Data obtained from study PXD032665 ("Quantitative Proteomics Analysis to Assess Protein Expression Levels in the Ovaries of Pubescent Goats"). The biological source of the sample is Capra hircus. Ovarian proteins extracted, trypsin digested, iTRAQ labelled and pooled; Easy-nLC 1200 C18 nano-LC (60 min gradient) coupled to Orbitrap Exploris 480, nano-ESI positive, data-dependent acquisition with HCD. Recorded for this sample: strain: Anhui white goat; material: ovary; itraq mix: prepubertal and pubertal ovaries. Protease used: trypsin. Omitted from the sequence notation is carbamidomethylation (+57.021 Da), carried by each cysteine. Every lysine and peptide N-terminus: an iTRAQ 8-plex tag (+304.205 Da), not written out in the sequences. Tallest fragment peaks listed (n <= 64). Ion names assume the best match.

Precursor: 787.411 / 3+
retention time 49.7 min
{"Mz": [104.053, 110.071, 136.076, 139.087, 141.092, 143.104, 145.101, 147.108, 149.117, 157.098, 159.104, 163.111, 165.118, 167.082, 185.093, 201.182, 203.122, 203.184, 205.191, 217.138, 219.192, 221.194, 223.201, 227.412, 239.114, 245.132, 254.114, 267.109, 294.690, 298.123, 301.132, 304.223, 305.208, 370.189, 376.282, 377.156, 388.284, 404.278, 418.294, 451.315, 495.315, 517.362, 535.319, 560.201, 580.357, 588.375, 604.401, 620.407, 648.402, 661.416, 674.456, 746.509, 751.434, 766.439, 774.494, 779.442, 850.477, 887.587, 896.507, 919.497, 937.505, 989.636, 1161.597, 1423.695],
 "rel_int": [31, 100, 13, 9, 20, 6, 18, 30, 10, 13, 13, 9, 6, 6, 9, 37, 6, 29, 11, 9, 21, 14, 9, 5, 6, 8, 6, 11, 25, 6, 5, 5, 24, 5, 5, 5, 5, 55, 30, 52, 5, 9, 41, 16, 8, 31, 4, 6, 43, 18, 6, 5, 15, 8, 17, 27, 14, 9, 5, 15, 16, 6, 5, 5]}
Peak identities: 104.053 [imm M], 110.071 [imm H], 136.076 [imm Y], 157.098 [int SP-CO], 167.082 [int SP-H2O], 185.093 [int SP], 245.132 [int ML], 294.690 [y2++], 305.208 [cleaved tag], 376.282 [a1], 404.278 [b1], 451.315 [y1], 535.319 [b2], 560.201 [int PSMED], 588.375 [y2], 620.407 [a3], 648.402 [b3], 751.434 [y3], 779.442 [b4], 850.477 [b5], 919.497 [b6-H2O], 937.505 [b6], 1423.695 [y9]
Possible identities:
1. VMLMASPSMEDLYHK (prob. 0.99)
Chemical formula: C90[13C]14H170N24[15N]2O29S3
Calculated monoisotopic mass: 2359.2200 Da
Share of listed intensity explained: 56%
Cleavages seen: 9 of 14
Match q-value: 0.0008
Precursor neutral mass: 2359.211 Da
Stretches of unproven order: P7-L12